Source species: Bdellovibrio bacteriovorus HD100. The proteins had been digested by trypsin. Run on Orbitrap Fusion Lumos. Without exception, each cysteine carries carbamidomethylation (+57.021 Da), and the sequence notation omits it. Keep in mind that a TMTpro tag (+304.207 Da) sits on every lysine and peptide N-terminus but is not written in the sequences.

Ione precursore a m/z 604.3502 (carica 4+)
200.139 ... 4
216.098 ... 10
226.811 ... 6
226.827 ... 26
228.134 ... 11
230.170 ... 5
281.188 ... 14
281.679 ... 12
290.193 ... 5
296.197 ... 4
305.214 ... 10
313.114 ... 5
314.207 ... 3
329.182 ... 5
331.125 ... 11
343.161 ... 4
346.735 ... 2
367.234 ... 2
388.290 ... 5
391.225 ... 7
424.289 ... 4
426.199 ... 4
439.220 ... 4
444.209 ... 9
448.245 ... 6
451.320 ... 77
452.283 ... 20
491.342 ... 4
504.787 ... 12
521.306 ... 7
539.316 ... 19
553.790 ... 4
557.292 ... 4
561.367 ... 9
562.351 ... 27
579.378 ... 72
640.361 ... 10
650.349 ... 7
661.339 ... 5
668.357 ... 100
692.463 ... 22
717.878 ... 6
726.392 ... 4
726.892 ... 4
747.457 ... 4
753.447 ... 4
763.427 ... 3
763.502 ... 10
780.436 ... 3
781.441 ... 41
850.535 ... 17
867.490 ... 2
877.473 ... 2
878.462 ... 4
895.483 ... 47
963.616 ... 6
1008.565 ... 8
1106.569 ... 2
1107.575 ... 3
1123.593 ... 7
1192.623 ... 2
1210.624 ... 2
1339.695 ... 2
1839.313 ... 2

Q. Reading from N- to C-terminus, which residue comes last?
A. Lysine, symbol K.

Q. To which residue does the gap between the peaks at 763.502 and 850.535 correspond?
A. The two peaks differ by 87.033; this matches serine (S), residue mass 87.032.

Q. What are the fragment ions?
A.
ion	m/z
y1	451.320
y2	579.378
y2++	290.193
y3	692.463
y3++	346.735
y4	763.502
y5	850.535
y6	963.616
b1	452.283
b2	539.316
b3	668.357
b4	781.441
b5	895.483
b6	1008.565
b7	1123.593
b8	1210.624
y2-H2O	561.367
y2-NH3	562.351
y2-NH3++	281.679
b2-H2O	521.306
b3-H2O	650.349
b4-H2O	763.427
b5-H2O	877.473
b5-NH3	878.462
b7-NH3	1106.569
b8-H2O	1192.623
a1	424.289
a3	640.361
a4	753.447
a5	867.490
LN-CO internal	200.139
SQ internal	216.098
LN internal	228.134
LLS-H2O internal	296.197
DSQ-H2O internal	313.114
LLS internal	314.207
SQL internal	329.182
DSQ internal	331.125
NLD internal	343.161
SELN internal	444.209
intact tag	305.214

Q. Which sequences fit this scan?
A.
- FSELNLDSQLLSAIQK 99%

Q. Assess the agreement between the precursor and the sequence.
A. m/z calculated: 604.3501. Resulting error: +0.1 ppm.

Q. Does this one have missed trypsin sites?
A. No.

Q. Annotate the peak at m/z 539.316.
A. m/z 539.316 is b2: the first 2 residues (FS), charge 1+.